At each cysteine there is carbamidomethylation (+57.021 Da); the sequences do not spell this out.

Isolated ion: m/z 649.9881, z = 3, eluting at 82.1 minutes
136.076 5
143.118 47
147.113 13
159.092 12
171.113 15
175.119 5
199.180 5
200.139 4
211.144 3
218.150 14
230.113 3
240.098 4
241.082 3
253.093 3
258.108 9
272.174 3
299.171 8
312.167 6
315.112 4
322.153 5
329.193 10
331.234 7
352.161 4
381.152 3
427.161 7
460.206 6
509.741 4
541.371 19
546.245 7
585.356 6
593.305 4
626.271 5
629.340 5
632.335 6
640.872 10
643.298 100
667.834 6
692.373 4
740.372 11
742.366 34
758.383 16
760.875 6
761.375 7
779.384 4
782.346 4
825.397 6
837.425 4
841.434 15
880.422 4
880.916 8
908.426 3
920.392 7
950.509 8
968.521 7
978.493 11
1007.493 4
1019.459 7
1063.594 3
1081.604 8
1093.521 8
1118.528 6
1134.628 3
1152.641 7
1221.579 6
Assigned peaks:
* 175.119 = y_1 +R
* 329.193 = y_3 +PG
* 546.245 = y_5 +GC
* 643.298 = y_6 +P
* 322.153 = y_6^2
* 742.366 = y_7 +V
* 841.434 = y_8 +V
* 978.493 = y_9 +H
* 1093.521 = y_10 +D
* 1221.579 = y_11 +Q
* 667.834 = y_12^2 +L
* 760.875 = y_13^2 +W
* 825.397 = y_14^2 +E
* 171.113 = b_2 +AV
* 299.171 = b_3 +Q
* 312.167 = y_3-NH3
* 626.271 = y_6-NH3
* 880.422 = y_15-H2O^2
* 880.916 = y_15-NH3^2
* 837.425 = b_7-H2O
* 143.118 = a_2
* 230.113 = QE-CO internal
* 240.098 = QE-H2O internal
* 253.093 = DH internal
* 258.108 = QE internal
* 315.112 = PGC internal
* 352.161 = DHV internal
* 381.152 = QDH internal
* 159.092 = imm(W)
* 761.375 = y_13^2 iso1
Possible sequences:
#1 AVQEWLQDHVVPGCPGR 99%
Elemental formula: C85H130N26O25S
Error: +0.2 ppm
Cleavages seen: 13 of 16
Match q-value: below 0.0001
Protein's organism: Dicentrarchus labrax
Measured neutral mass: 1946.942 Da
Residues the ladder does not order: A1-V2, G13-C14, P15-G16
Probable second peptide in the scan: EPLFRDPLLAK [z=2] - y_1 147.113, y_2 218.150, y_3 331.234, y_5 541.371, b_6 758.383, b_8 968.521, b_9 1081.604, b_10 1152.641

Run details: The sample was obtained from Dicentrarchus labrax. European seabass juveniles were fed plant-based diets with four dietary methionine levels (0.77%, 1%, 1.36% and 1.66% w/w; 1% is the reference diet) for 85 days in triplicate tanks. Liver proteomes of three fish per tank (nine per diet) were compared by label-free shotgun proteomics to assess the hepatic response to methionine supplementation. Conditions of this sample: material: liver; time: 85 days of feeding. Proteins were digested with trypsin. Instrument used: Q Exactive.